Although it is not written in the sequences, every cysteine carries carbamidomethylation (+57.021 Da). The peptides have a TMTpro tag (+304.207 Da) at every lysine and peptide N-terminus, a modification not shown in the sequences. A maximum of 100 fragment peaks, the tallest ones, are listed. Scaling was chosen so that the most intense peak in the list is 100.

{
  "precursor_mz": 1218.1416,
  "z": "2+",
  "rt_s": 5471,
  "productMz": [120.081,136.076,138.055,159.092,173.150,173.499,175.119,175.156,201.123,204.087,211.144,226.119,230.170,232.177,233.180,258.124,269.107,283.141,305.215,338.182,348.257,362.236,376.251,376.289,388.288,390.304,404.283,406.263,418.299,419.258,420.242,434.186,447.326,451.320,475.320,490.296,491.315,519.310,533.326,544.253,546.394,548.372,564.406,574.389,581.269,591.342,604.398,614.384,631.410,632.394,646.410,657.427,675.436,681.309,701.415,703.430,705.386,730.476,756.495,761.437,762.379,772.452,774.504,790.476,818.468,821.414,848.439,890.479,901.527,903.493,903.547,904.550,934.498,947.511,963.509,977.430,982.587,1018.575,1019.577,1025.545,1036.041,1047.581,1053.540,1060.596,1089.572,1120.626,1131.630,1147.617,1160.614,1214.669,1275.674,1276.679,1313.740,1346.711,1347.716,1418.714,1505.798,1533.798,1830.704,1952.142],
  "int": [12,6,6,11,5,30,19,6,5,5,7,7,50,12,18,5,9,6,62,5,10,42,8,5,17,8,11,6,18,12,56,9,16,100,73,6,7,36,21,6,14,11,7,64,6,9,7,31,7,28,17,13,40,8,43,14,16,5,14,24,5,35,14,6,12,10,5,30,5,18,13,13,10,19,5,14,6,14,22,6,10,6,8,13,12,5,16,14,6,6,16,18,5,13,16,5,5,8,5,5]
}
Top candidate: GLVTVEDEQAWMASYK, near certain
Monoisotopic mass: 2434.2699 Da
Explained intensity: 46%
Bond coverage: 15 of 15
Precursor neutral mass: 2434.269 Da
Order not shown by the fragments: none
Annotated peaks:
451.320: y1
614.384: y2
701.415: y3
772.452: y4
903.493: y5
1089.572: y6
1160.614: y7
362.236: b1
475.320: b2
574.389: b3
675.436: b4
774.504: b5
903.547: b6
1018.575: b7
1147.617: b8
1275.674: b9
1346.711: b10
657.427: b4-H2O
756.495: b5-H2O
447.326: a2
546.394: a3
136.076: Imm-Y
159.092: Imm-W
305.215: intact tag
904.550: b6 iso1
1276.679: b9 iso1
1347.716: b10 iso1

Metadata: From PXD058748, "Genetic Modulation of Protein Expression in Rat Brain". organism=Rattus norvegicus. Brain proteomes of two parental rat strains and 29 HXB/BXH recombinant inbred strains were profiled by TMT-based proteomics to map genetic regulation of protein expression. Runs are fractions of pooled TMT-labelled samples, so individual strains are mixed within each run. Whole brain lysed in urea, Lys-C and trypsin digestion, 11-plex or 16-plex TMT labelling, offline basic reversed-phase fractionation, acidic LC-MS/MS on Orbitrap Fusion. The sample: material: whole brain. Digestion of the proteins employed trypsin. How were the spectra acquired? On Orbitrap Fusion, using HCD.